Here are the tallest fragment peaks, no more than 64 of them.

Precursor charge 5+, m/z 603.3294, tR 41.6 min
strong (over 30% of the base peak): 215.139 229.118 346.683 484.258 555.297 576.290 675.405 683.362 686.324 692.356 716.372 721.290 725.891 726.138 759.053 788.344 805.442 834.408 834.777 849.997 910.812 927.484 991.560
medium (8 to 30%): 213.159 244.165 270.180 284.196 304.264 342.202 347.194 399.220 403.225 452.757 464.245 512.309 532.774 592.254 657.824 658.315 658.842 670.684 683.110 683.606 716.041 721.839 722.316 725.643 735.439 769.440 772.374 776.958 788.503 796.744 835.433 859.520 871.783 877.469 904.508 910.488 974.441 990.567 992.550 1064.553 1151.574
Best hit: LGIVELLEHRPLVTAGYSC[+57.0215]VLHAHTAR [0.99]
Theoretical neutral mass: 3011.6127 Da
Bond coverage: 17 of 26
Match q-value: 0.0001
Order taken from the database: L1-I3, H9-V13, H24-R27
Fragment assignments: int IV 213.16 | int VE 229.12 | int GIV 270.18 | b3 284.20 | int IVE 342.20 | y6++ 346.68 | y7++ 403.23 | y8++ 452.76 | y4 484.26 | b5 512.31 | y9++ 532.77 | y5 555.30 | y10++ 576.29 | y11++ 657.82 | y12++ 686.32 | y6 692.36 | y19+++ 716.04 | y19+++ iso1 716.37 | y13++ 721.84 | b13++ 735.44 | y20+++ 759.05 | y14++ 772.37 | b14-H2O++ 776.96 | y21+++ 796.74 | y7 805.44 | b16++ 850.00 | y23+++ 877.47 | y8 904.51 | y24+++ 910.49 | y9 1064.55 | y10 1151.57

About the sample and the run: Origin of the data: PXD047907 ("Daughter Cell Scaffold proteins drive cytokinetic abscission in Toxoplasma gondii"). Taxonomy: Toxoplasma gondii GT1. Conditions of this sample: material: tachyzoites. Proteins were digested with trypsin. MS/MS acquired on Q Exactive.